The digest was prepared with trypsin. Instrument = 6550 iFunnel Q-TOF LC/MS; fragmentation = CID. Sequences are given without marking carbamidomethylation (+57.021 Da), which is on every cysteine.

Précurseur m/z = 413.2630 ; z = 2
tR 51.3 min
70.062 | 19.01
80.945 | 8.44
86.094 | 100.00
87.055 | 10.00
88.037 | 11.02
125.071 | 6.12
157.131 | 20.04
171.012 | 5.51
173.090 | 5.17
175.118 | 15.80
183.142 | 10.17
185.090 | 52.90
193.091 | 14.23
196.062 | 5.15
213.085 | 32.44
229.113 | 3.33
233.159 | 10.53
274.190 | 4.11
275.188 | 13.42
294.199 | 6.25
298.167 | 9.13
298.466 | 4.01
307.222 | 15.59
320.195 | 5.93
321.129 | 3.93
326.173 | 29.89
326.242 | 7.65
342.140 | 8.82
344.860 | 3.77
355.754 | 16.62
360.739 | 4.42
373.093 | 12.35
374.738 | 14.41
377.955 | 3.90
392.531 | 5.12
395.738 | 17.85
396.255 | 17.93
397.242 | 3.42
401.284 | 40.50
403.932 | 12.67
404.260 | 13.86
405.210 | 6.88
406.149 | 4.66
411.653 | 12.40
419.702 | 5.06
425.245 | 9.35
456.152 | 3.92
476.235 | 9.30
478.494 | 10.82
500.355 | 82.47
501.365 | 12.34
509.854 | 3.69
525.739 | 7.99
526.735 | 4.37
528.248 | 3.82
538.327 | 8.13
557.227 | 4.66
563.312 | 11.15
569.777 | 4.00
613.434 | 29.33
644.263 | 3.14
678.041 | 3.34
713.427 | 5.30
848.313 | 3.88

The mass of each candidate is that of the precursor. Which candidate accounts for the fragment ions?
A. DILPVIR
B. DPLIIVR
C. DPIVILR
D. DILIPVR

C, sequence DPIVILR. b and y ions matched in the spectrum: 3 for A, 8 for B, 10 for C and 3 for D.

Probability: 0.99
Fragment assignments: immonium L/I (86.094), y4 (500.355), a2 (185.090), y3 (401.284), b2 (213.085), b3 (326.173), y5 (613.434), immonium P (70.062), y6++ (355.754), y1 (175.118), y5++ (307.222), precursor-H2O++ (404.260), b4 (425.245), b5 (538.327), internal IVI (326.242), a4 (397.242)